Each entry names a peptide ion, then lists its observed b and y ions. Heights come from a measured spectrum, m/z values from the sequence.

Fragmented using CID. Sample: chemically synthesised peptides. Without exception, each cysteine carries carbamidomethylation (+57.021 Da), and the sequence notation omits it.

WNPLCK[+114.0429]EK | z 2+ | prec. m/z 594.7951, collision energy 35
276.155;1 = y2+ | 301.130;22 = b2+ | 444.734;34 = y6++ | 501.755;6 = y7++ | 511.266;2 = b4+ | 518.293;3 = y3+ | 678.324;8 = y4+ | 791.408;3 = y5+ | 888.461;100 = y6+ | 1002.504;1 = y7+ |
1042.477;1 = b7+

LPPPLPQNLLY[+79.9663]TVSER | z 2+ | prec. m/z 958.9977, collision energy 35
308.197;2 = b3+ | 391.194;2 = y3+ | 405.250;4 = b4+ | 490.262;3 = y4+ | 518.334;8 = b5+ | 591.310;2 = y5+ | 700.334;3 = y11++ | 743.445;2 = b7+ | 756.877;1 = y12++ | 805.403;9 = y13++ |
834.339;3 = y6+ | 853.929;100 = y14++ | 857.488;1 = b8+ | 902.456;47 = y15++ | 947.423;2 = y7+ | 1060.507;3 = y8+ | 1083.656;2 = b10+ | 1174.550;4 = y9+ | 1326.686;1 = b11+ | 1399.662;34 = y11+ |
1512.746;2 = y12+ | 1526.802;1 = b13+ | 1609.799;7 = y13+ | 1706.851;19 = y14+ | 1742.876;1 = b15+

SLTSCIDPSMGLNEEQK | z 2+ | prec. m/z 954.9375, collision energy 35
389.203;3 = b4+ | 404.214;2 = y3+ | 533.257;2 = y4+ | 549.234;3 = b5+ | 647.299;11 = y5+ | 662.318;6 = b6+ | 760.384;6 = y6+ | 760.840;1 = y13++ | 777.345;31 = b7+ | 804.356;10 = y14++ |
817.405;26 = y7+ | 854.879;15 = y15++ | 874.398;1 = b8+ | 948.445;3 = y8+ | 961.430;2 = b9+ | 1035.478;4 = y9+ | 1092.470;12 = b10+ | 1132.530;100 = y10+ | 1149.491;2 = b11+ | 1247.557;57 = y11+ |
1262.576;7 = b12+ | 1360.641;14 = y12+ | 1376.618;3 = b13+ | 1505.661;5 = b14+ | 1520.672;5 = y13+ | 1607.704;3 = y14+ | 1634.704;3 = b15+ | 1762.762;3 = b16+

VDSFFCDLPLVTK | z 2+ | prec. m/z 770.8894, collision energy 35
248.160;17 = y2+ | 302.135;4 = b3+ | 347.229;14 = y3+ | 449.203;4 = b4+ | 460.313;1 = y4+ | 546.792;9 = y9++ | 557.366;96 = y5+ | 596.271;19 = b5+ | 620.326;7 = y10++ | 663.842;22 = y11++ |
670.450;41 = y6+ | 721.355;6 = y12++ | 756.302;13 = b6+ | 785.477;54 = y7+ | 871.329;22 = b7+ | 945.507;100 = y8+ | 984.413;45 = b8+ | 1081.466;2 = b9+ | 1092.576;69 = y9+ | 1194.550;13 = b10+ |
1239.644;10 = y10+ | 1293.618;52 = b11+ | 1326.676;7 = y11+ | 1394.666;6 = b12+

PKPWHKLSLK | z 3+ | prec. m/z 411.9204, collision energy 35
147.113;1 = y1+ | 226.155;10 = b2+ | 294.708;1 = y5++ | 323.208;4 = b3+ | 347.229;2 = y3+ | 363.237;3 = y6++ | 387.724;3 = b6++ | 456.277;3 = y7++ | 460.313;4 = y4+ | 504.803;100 = y8++ |
544.324;9 = b9++ | 568.851;9 = y9++ | 588.408;4 = y5+ | 725.467;4 = y6+

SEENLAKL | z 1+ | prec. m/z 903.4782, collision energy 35
260.197;9 = y2+ | 331.234;13 = y3+ | 346.124;13 = b3+ | 444.318;9 = y4+ | 460.167;17 = b4+ | 558.361;25 = y5+ | 573.251;85 = b5+ | 644.289;100 = b6+ | 687.404;43 = y6+ | 772.384;23 = b7+ |
816.446;2 = y7+

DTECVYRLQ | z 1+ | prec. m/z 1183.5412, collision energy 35
579.325;3 = y4+ | 605.224;2 = b5+ | 678.393;2 = y5+ | 768.287;1 = b6+ | 838.424;23 = y6+ | 924.388;24 = b7+ | 967.467;3 = y7+ | 1037.472;15 = b8+ | 1068.514;100 = y8+

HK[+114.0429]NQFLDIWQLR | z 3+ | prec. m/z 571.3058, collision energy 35
175.119;3 = y1+ | 208.634;2 = y3++ | 288.203;12 = y2+ | 301.674;4 = y4++ | 311.656;3 = b4++ | 358.216;9 = y5++ | 380.204;2 = b2+ | 385.191;14 = b5++ | 415.730;3 = y6++ | 416.262;28 = y3+ |
441.733;36 = b6++ | 472.272;8 = y7++ | 494.247;3 = b3+ | 499.246;72 = b7++ | 545.806;10 = y8++ | 555.788;72 = b8++ | 602.341;100 = y4+ | 609.835;1 = y9++ | 622.306;8 = b4+ | 648.828;31 = b9++ |
666.857;2 = y10++ | 712.857;16 = b10++ | 715.425;27 = y5+ | 769.374;27 = b5+ | 787.926;2 = y11++ | 830.452;68 = y6+ | 882.458;6 = b6+ | 943.536;16 = y7+ | 997.485;6 = b7+ | 1110.569;2 = b8+

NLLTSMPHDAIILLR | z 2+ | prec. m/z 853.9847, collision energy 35
341.218;6 = b3+ | 401.287;2 = y3+ | 442.266;2 = b4+ | 514.371;5 = y4+ | 524.319;6 = y9++ | 529.298;2 = b5+ | 589.839;1 = y10++ | 597.303;1 = b11++ | 627.455;2 = y5+ | 633.355;3 = y11++ |
660.339;5 = b6+ | 683.879;12 = y12++ | 698.492;6 = y6+ | 740.421;22 = y13++ | 796.963;2 = y14++ | 813.519;5 = y7+ | 894.450;1 = b8+ | 950.578;3 = y8+ | 1009.477;3 = b9+ | 1047.631;100 = y9+ |
1080.514;2 = b10+ | 1178.671;12 = y10+ | 1193.598;4 = b11+ | 1265.703;15 = y11+ | 1306.682;3 = b12+ | 1366.751;16 = y12+ | 1419.766;2 = b13+ | 1479.835;3 = y13+ | 1532.850;2 = b14+

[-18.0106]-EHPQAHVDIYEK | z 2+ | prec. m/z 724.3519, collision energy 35
249.098;11 = b2+ | 276.155;3 = y2+ | 439.219;11 = y3+ | 448.704;6 = b8++ | 474.210;11 = b4+ | 505.246;7 = b9++ | 545.247;14 = b5+ | 552.303;28 = y4+ | 586.778;3 = b10++ | 600.306;100 = y10++ |
651.299;7 = b11++ | 667.330;15 = y5+ | 668.836;5 = y11++ | 682.306;12 = b6+ | 766.398;13 = y6+ | 781.374;11 = b7+ | 896.401;31 = b8+ | 903.457;24 = y7+ | 974.494;22 = y8+ | 1009.485;20 = b9+ |
1102.553;2 = y9+ | 1172.548;11 = b10+ | 1199.605;22 = y10+ | 1301.591;11 = b11+

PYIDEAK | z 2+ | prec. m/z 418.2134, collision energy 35
147.113;5 = y1+ | 218.150;51 = y2+ | 261.123;34 = b2+ | 347.193;15 = y3+ | 374.207;9 = b3+ | 462.219;15 = y4+ | 489.234;25 = b4+ | 575.304;100 = y5+ | 618.277;41 = b5+ | 689.314;5 = b6+ |
738.367;35 = y6+

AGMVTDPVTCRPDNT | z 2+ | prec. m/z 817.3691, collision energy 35
260.106;4 = b3+ | 359.175;9 = b4+ | 432.187;1 = y7++ | 446.188;9 = y4+ | 460.222;7 = b5+ | 530.248;8 = y9++ | 575.249;30 = b6+ | 587.761;1 = y10++ | 602.289;14 = y5+ | 638.285;5 = y11++ |
643.305;2 = b12++ | 672.302;1 = b7+ | 687.820;18 = y12++ | 700.818;4 = b13++ | 753.340;10 = y13++ | 757.840;28 = b14++ | 762.320;16 = y6+ | 771.371;29 = b8+ | 863.368;45 = y7+ | 872.418;8 = b9+ |
962.436;4 = y8+ | 1032.449;9 = b10+ | 1059.489;100 = y9+ | 1174.516;38 = y10+ | 1188.550;16 = b11+ | 1275.563;38 = y11+ | 1374.632;2 = y12+ | 1400.630;2 = b13+